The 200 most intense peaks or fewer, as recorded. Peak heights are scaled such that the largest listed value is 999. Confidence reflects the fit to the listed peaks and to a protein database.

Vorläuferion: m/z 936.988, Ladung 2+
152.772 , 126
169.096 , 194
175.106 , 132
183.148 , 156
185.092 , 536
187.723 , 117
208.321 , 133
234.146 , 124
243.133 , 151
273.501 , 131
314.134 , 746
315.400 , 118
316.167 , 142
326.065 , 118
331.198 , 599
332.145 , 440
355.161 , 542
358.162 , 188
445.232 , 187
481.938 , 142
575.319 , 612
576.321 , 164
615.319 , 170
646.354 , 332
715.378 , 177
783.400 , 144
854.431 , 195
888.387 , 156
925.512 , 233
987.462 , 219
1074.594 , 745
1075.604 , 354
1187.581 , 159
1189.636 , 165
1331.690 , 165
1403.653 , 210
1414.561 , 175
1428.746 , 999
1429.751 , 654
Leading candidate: TTELPAADPFALAPFPSK (confidence 0.99)
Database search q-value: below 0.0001; Observed mass: 1871.961 Da
Matched peaks: internal PA = 169.096 | a2 = 175.106 | b2-H2O = 185.092 | y2 = 234.146 | b3-H2O = 314.134 | internal PFA = 316.167 | y3 = 331.198 | b3 = 332.145 | internal PAAD = 355.161 | b4 = 445.232 | y5 = 575.319 | y5 13C = 576.321 | y6 = 646.354 | y10 = 1074.594 | y10 13C = 1075.604 | y11 = 1189.636 | y13 = 1331.690 | y14 = 1428.746 | y14 13C = 1429.751
Another precursor seems to contribute: LEDLSESIVNDFAYMK/2 at m/z 937.45, with b2 = 243.133 | b3 = 358.162 | y7 = 888.387 | y8 = 987.462 | y10 = 1187.581 | y12 = 1403.653

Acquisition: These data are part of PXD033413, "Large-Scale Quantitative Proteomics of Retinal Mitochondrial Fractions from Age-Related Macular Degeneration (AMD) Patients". In terms of species, the sample is from Homo sapiens. Sample details: material: retinal pigment epithelium, organelle-enriched fraction; clinical group: early AMD (Minnesota Grading System stage 2). The proteins were cleaved with trypsin. Data acquired on Orbitrap Fusion Lumos.